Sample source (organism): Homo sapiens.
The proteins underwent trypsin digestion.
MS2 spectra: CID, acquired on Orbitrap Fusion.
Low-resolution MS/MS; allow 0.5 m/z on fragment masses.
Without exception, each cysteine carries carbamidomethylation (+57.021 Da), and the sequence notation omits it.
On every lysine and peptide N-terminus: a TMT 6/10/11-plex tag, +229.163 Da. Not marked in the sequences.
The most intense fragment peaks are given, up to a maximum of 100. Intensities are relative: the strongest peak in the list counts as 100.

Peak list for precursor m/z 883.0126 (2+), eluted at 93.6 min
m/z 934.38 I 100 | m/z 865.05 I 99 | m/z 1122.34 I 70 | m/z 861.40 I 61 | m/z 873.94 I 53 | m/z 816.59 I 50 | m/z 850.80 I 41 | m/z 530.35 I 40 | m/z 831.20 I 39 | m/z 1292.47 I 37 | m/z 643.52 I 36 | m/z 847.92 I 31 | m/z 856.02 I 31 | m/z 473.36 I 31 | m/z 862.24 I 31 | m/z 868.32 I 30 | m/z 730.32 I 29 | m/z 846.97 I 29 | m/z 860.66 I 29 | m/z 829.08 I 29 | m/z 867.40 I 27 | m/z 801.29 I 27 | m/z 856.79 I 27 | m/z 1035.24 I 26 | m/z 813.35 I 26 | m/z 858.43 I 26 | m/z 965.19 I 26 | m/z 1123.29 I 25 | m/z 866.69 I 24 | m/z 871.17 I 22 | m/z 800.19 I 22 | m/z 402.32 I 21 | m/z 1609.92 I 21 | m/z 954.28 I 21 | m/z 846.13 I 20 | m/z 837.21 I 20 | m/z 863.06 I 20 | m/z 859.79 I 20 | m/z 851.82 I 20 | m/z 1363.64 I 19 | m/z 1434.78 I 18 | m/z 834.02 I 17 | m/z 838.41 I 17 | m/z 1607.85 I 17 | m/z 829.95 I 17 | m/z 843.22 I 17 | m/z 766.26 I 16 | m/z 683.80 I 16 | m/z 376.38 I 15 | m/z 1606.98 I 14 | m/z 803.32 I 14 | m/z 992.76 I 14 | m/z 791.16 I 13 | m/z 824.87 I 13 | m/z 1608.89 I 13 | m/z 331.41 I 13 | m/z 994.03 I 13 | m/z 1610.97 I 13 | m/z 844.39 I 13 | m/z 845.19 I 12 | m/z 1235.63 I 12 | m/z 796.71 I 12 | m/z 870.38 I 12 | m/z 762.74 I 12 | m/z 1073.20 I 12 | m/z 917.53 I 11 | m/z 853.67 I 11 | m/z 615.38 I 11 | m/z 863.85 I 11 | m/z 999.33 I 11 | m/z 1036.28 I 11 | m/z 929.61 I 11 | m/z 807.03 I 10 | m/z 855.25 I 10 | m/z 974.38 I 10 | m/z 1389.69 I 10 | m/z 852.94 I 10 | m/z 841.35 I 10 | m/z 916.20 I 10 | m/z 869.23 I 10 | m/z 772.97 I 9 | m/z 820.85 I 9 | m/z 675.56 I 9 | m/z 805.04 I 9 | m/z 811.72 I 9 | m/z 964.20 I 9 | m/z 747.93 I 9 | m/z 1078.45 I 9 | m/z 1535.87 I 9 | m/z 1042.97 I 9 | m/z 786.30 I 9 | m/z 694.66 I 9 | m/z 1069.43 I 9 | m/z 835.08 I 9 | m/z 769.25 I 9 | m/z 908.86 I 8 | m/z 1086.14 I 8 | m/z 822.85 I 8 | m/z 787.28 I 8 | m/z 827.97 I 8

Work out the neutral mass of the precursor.
1764.011 Da, which is the difference m/z − 1.00728 multiplied by 2.

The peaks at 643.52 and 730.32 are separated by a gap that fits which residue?
Gap 86.80: serine (S), residue mass 87.03.

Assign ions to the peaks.
473.36 b3 | 530.35 b4 | 643.52 b5 | 730.32 b6 | 766.26 y8 | 803.32 a7 | 813.35 b7-H2O | 831.20 b7 | 837.21 y9 | 873.94 precursor-H2O 2+ | 934.38 y10 | 999.33 b9 | 1078.45 b10-H2O | 1122.34 y12 | 1123.29 y12 isotope | 1235.63 y13 | 1292.47 y14 | 1363.64 y15 | 1434.78 y16

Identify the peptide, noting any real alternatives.
TAAGISTPAPVAGLGPR [0.99]

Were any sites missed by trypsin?
No, none.

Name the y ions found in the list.
y8, y9, y10, y12, y13, y14, y15 and y16.

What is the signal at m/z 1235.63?
The ion observed at m/z 1235.63 is y13. It represents the last 13 residues (ISTPAPVAGLGPR), charge 1+.